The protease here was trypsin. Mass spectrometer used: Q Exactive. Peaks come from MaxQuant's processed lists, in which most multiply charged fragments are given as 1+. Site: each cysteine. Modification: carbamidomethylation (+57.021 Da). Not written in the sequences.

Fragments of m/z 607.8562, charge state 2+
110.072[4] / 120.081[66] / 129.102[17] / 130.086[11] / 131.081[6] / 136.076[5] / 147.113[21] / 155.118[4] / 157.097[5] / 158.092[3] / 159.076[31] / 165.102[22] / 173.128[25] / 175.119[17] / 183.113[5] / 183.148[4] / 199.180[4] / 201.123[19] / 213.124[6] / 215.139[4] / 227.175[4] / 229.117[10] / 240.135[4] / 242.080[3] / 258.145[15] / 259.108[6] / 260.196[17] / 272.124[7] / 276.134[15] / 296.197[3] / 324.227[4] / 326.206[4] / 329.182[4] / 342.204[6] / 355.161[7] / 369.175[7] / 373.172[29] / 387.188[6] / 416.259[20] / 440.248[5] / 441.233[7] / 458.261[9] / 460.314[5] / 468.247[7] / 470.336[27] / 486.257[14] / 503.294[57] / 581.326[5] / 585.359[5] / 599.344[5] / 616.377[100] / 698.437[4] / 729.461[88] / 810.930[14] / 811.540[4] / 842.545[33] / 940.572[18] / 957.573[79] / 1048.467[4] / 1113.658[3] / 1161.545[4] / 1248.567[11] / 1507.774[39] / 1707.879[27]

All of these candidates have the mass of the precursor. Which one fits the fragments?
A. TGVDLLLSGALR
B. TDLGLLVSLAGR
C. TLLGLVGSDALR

Answer: A

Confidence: 99%
Assigned peaks: [(129.102, "int GV-CO"), (131.081, "a2"), (157.097, "int GV"), (158.092, "y1-NH3"), (159.076, "b2"), (173.128, "int LS-CO"), (175.119, "y1"), (183.113, "int LS-H2O"), (199.180, "int LL-CO"), (201.123, "int LS"), (227.175, "int LL"), (229.117, "int DL"), (240.135, "b3-H2O"), (258.145, "b3"), (272.124, "int GVD"), (329.182, "int LSGA"), (342.204, "int DLL"), (355.161, "b4-H2O"), (373.172, "b4"), (416.259, "y4"), (458.261, "a5"), (468.247, "b5-H2O"), (486.257, "b5"), (503.294, "y5"), (581.326, "b6-H2O"), (599.344, "b6"), (616.377, "y6"), (729.461, "y7"), (842.545, "y8"), (957.573, "y9"), (1113.658, "y11")]